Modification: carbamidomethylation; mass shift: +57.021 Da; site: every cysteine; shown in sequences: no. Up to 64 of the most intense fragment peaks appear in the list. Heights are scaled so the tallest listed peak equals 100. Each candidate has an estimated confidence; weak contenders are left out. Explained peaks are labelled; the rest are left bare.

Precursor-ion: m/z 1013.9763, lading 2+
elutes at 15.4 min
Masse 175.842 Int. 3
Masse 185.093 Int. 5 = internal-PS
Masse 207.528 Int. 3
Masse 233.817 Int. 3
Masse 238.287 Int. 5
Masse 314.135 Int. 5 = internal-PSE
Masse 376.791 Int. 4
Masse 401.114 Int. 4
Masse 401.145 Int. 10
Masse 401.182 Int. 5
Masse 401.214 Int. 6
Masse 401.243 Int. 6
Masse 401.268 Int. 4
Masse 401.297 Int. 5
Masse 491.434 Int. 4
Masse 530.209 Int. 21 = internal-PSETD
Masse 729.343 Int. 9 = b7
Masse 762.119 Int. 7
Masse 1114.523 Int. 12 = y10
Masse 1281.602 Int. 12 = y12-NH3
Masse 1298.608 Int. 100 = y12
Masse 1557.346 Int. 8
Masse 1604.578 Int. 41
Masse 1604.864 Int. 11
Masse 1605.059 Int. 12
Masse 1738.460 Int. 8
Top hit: AKPSETDPSPSTSHSTNQR
Posterior probability: 0.60
Runners-up: something unlisted (0.40)
Measured neutral mass: 2025.938 Da

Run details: The sample originates from Schistosoma mansoni. The protease used was trypsin.